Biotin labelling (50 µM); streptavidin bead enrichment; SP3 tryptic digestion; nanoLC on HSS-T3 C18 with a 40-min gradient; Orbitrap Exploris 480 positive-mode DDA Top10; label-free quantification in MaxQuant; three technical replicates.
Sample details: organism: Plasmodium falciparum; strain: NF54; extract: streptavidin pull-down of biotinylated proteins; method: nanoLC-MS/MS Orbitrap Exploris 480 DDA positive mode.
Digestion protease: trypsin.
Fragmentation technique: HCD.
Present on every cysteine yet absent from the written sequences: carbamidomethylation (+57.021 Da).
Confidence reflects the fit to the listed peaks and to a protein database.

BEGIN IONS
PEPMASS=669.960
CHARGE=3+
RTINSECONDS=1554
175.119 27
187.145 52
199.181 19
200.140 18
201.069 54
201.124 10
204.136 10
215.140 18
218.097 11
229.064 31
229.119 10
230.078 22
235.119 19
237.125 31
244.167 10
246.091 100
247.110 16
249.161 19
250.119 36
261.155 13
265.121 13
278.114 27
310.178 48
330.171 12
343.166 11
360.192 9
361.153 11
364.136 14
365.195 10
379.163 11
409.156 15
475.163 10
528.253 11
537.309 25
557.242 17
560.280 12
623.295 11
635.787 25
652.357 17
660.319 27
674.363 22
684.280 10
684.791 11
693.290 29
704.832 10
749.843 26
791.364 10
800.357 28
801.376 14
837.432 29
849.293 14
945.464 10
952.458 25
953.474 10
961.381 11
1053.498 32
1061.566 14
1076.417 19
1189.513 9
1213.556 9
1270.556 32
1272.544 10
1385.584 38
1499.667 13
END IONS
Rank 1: MNYTLDGCTDYHNIYK (prob. 99%)
PTMs: only the fixed ones; Calculated monoisotopic mass: 2006.8502 Da; Matched intensity: 62%; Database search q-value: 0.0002; Measured neutral mass: 2006.858 Da; Residues whose order the peaks leave open: M1-N2, G7-C8, N13-I14, Y15-K16
Interpreted peaks:
  310.18 y2
  537.31 y4
  674.36 y5
  837.43 y6
  952.46 y7
  1053.50 y8
  1270.56 y10
  635.79 y10²⁺
  1385.58 y11
  693.29 y11²⁺
  749.84 y12²⁺
  800.36 y13²⁺
  246.09 b2
  409.16 b3
  623.30 b5
  684.28 y11-H2O²⁺
  684.79 y11-NH3²⁺
  791.36 y13-H2O²⁺
  229.06 b2-NH3
  218.10 a2
  187.15 internal-TL-CO
  201.12 internal-LD-CO
  215.14 internal-TL
  229.12 internal-LD
  237.13 internal-YT-CO
  247.11 internal-YT-H2O
  250.12 internal-NY-CO
  265.12 internal-YT
  278.11 internal-NY
  361.15 internal-NYT-H2O
  365.20 internal-HNI
  379.16 internal-NYT